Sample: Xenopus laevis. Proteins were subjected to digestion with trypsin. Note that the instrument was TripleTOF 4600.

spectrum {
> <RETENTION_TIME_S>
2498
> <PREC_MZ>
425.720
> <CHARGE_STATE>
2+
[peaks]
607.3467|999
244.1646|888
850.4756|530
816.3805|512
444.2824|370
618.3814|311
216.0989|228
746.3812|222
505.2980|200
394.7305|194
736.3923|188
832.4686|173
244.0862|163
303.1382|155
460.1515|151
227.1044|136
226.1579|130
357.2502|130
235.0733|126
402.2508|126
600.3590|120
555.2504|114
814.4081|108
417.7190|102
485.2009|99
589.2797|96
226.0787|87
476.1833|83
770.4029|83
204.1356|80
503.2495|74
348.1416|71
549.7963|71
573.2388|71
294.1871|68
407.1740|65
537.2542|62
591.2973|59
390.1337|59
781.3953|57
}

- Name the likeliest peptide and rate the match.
  NEYSIPK, 0.99

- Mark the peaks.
  607.3467	y5
244.1646	y2
444.2824	y4
216.0989	a2
736.3923	y6
357.2502	y3
476.1833	b4-H2O
390.1337	b3-NH3

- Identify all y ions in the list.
  y2, y3, y4, y5 and y6.

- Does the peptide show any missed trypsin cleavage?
  None.

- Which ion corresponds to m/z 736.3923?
  At m/z 736.3923: y6, corresponding to the last 6 residues (EYSIPK), charge 1+.

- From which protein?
  Serine/threonine-protein kinase PLK1 (plk1, P70032), residues 257 to 263 (shared; other genes: 2).